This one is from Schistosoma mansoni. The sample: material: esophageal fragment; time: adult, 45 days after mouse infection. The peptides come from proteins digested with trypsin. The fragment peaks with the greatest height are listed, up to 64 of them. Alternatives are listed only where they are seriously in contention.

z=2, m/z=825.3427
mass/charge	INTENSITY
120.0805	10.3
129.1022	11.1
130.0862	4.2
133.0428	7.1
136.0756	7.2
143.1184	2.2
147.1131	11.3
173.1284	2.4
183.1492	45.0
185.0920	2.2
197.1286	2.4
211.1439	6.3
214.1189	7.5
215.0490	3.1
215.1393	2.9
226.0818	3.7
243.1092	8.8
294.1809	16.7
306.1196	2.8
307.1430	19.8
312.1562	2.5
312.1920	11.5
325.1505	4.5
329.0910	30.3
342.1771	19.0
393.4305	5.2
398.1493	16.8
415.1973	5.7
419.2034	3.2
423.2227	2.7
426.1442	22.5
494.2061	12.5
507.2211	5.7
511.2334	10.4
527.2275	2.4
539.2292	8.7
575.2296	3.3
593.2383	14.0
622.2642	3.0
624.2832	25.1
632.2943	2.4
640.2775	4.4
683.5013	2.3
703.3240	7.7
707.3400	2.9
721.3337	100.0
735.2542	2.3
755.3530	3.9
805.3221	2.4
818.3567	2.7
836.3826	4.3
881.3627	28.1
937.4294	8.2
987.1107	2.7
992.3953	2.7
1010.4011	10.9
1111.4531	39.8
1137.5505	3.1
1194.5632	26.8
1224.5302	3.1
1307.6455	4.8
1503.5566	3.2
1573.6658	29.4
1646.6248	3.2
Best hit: C[+39.9949]ANPITEC[+57.0215]PPGYC[+57.0215]K, probability 75%
Fragment annotation: 129.1022 (y1-18); 130.0862 (y1-17); 133.0428 (Imm-C(cam)); 136.0756 (Imm-Y); 147.1131 (y1); 183.1492 (internal-PI-28); 197.1286 (internal-IT-18); 211.1439 (internal-PI); 215.0490 (b2); 215.1393 (internal-IT); 294.1809 (internal-PIT-18); 307.1430 (y2); 312.1920 (internal-PIT); 329.0910 (b3); 398.1493 (a4); 415.1973 (internal-PPGY); 426.1442 (b4); 511.2334 (a5); 527.2275 (y4); 539.2292 (b5); 575.2296 (internal-PPGYC[+57.0215]); 622.2642 (b6-18); 624.2832 (y5); 640.2775 (b6); 721.3337 (y6); 881.3627 (y7); 992.3953 (y8-18); 1010.4011 (y8); 1111.4531 (y9); 1224.5302 (y10); 1503.5566 (b13)